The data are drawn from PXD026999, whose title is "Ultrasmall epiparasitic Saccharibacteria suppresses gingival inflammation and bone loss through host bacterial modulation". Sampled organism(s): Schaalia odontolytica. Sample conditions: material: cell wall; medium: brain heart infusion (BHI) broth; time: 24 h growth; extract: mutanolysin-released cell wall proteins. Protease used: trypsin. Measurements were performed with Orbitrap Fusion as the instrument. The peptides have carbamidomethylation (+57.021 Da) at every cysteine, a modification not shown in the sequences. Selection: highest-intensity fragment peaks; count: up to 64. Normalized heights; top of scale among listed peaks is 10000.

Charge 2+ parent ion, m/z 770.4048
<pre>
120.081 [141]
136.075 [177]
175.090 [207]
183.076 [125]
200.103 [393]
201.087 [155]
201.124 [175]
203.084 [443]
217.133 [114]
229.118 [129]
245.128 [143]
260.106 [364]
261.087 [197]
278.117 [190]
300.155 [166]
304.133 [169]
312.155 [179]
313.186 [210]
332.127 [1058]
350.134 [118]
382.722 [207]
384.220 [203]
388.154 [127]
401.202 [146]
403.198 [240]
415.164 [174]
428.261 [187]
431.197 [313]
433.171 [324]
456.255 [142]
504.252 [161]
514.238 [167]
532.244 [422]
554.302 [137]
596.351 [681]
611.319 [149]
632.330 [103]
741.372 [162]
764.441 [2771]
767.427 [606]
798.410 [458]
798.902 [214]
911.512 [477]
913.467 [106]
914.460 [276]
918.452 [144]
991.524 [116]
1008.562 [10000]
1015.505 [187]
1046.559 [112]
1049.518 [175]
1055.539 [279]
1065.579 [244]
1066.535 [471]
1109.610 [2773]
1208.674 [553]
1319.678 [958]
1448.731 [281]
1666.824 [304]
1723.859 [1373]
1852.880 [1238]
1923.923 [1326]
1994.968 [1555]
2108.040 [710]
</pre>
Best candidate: MAEVTPFPAPAPVGR
Match confidence: almost certain, 99%
Elemental formula: C70H110N18O19S
Theoretical neutral mass: 1538.7915 Da
Matched intensity: 61%
Cleavages seen: 8 of 14
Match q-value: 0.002
Order not fixed by the main ion series: M1-A2, P8-A9, P10-A11, P12-R15
Peak assignments: 120.081 [imm. F], 175.090 [a2], 183.076 [int. AE-H2O], 201.087 [int. AE], 201.124 [int. VT], 203.084 [b2], 217.133 [int. PF-CO], 229.118 [int. EV], 245.128 [int. PF], 300.155 [int. AEV], 304.133 [a3], 332.127 [b3], 382.722 [y8++], 401.202 [int. AEVT], 403.198 [a4], 428.261 [y4], 431.197 [b4], 456.255 [y9++], 504.252 [a5], 514.238 [b5-H2O], 532.244 [b5], 596.351 [y6], 764.441 [y8], 911.512 [y9], 991.524 [y10-NH3], 1008.562 [y10], 1109.610 [y11], 1208.674 [y12]